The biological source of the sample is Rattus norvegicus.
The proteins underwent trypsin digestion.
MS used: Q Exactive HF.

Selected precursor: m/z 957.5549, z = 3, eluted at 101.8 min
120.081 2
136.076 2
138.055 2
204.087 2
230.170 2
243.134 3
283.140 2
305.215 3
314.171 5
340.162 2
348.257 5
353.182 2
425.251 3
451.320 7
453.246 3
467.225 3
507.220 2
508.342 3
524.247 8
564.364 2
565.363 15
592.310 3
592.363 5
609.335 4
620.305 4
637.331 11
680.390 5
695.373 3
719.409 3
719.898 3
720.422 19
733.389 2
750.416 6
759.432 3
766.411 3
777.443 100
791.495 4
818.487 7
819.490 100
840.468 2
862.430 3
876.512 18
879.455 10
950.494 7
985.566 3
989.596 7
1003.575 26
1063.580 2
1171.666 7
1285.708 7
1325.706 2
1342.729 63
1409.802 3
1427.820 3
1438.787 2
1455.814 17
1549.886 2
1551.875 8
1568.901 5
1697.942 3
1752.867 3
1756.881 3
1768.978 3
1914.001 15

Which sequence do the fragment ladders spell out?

In neutral form, the 3+ precursor at m/z 957.5549 has a mass of 2869.643 Da.

Reading the y ions from the C-terminus, with water plus a proton (19.018) as the start:
y1 451.320: +432.302 = K(+304.21)
y2 508.342: +57.022 = G
y3 565.363: +57.021 = G
y4 680.390: +115.027 = D
y5 777.443: +97.053 = P
y6 876.512: +99.069 = V
y7 989.596: +113.084 = L/I
From the last y ion to the whole peptide (MH+): 1881.05 = an unread stretch

b ladder, starting at 1.007 for a proton, read from the N-terminus:
b 592.363: +591.356 = a gap (could be M + R, after taking off the terminal +304.21, in either order)
b 720.422: +128.059 = Q
b 819.490: +99.068 = V
b 1003.575: +184.085 = a gap (could be P + S, in either order)
b 1171.666: +168.091 = a gap (could be A + P, in either order)
b 1285.708: +114.042 = N
b 1342.729: +57.021 = G
b 1455.814: +113.085 = L/I
b 1568.901: +113.087 = L/I
b 1697.942: +129.041 = E
b 1768.978: +71.036 = A

Given the precursor mass, the b ion at 1768.978 and the y ion at 989.596 break bonds that are 113.08 apart: L/I

That gives (591.356 Da)QV(184.085 Da)(168.091 Da)NGLLEALLVPDGGK(tmtpro); these steps do not settle the rest. Mass does not tell L from I, so L stands for either.

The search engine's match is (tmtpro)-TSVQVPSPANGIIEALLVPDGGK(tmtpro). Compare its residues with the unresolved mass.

591.356: (tmtpro)-TSV, 591.355 by calculation
184.085: PS, 184.085 by calculation
168.091: PA, 168.090 by calculation
Peptide mass: 2869.641 Da (calculated).

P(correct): 99%
Annotated peaks:
m/z 819.490: b(5)
m/z 777.443: y(5)
m/z 1342.729: b(11)
m/z 1003.575: b(7)
m/z 720.422: b(4)
m/z 876.512: y(6)
m/z 1455.814: b(12)
m/z 565.363: y(3)
m/z 1551.875: b(13)-NH3
m/z 524.247: internal PSPANG
m/z 451.320: y(1)
m/z 989.596: y(7)
m/z 1171.666: b(9)
m/z 1285.708: b(10)
m/z 1568.901: b(13)
m/z 592.363: b(3)
m/z 680.390: y(4)
m/z 314.171: internal IEA
m/z 791.495: a(5)
m/z 1697.942: b(14)
m/z 508.342: y(2)
m/z 1768.978: b(15)
m/z 467.225: internal PSPAN
m/z 243.134: internal IE
m/z 1427.820: a(12)
m/z 759.432: y(5)-H2O
m/z 985.566: b(7)-H2O
m/z 453.246: internal PANGI
m/z 305.215: tag ion
m/z 1325.706: b(11)-NH3
m/z 1438.787: b(12)-NH3
m/z 283.140: internal PAN
m/z 353.182: internal PSPA
m/z 340.162: internal PANG
m/z 564.364: a(3)